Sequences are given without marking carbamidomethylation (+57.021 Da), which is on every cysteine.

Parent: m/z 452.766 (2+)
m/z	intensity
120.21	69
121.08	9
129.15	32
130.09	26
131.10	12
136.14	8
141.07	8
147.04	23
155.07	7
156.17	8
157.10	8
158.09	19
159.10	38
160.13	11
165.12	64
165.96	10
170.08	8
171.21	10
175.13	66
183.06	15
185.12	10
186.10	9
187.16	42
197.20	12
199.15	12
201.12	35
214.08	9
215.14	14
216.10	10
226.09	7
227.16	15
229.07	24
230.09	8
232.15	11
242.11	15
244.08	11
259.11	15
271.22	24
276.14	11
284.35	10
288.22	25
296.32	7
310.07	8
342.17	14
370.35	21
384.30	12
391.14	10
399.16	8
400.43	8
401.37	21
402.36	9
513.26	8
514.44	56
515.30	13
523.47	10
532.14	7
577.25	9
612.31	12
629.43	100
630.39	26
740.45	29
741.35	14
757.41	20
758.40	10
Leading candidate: FQDILIR (prob. 99%)
Modifications: none
Elemental formula: C42H69N11O11
Backbone bonds with an ion: 6 of 6
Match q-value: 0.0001
Source protein: Benzaldehyde dehydrogenase II (MSMEI_4067, I7FGI0)
Taxon: Mycolicibacterium smegmatis
Neutral mass: 903.517 Da
Assignments:
mz,ion
175.13,y1
288.22,y2
401.37,y3
514.44,y4
629.43,y5
757.41,y6
276.14,b2
391.14,b3
157.10,y1-H2O
158.09,y1-NH3
271.22,y2-NH3
384.30,y3-NH3
740.45,y6-NH3
259.11,b2-NH3
515.30,y4 isotope
630.39,y5 isotope
741.35,y6-NH3 isotope
758.40,y6 isotope

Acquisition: Taxon: Mycolicibacterium smegmatis. Sample details: material: whole cells; medium: Middlebrook 7H9; time: mid-exponential phase (OD600 0.8); genotype: wild type. The protein sample was treated with trypsin for digestion. Instrument: Orbitrap Fusion. Low-resolution MS/MS; allow 0.5 m/z on fragment masses.